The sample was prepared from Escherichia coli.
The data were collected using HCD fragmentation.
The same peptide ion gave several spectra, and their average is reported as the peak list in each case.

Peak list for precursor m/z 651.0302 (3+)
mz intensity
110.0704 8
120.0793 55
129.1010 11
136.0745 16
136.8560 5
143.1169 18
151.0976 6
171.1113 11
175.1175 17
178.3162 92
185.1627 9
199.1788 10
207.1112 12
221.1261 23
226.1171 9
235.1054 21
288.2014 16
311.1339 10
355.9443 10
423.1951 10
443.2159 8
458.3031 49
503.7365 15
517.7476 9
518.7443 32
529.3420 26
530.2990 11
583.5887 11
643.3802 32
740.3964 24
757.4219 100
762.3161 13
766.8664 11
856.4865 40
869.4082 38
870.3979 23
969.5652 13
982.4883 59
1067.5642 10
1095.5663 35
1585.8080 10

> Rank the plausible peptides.
* VAEFGHIDILVNNAGLIR (0.99)

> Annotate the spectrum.
y1 175.1175
y2 288.2014
y4 458.3031
y5 529.3420
y6 643.3802
y7 757.4219
y8 856.4865
y9 969.5652
b2 171.1113
b8 869.4082
b9 982.4883
b10 1095.5663
y7-NH3 740.3964
a2 143.1169
a10 1067.5642
GHID internal 423.1951
immonium H 110.0704
immonium F 120.0793
b8 isotope 870.3979

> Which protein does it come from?
2-dehydro-3-deoxy-D-gluconate 5-dehydrogenase (kduD, P37769), residues 80 to 97.

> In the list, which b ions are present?
b2, b8, b9 and b10.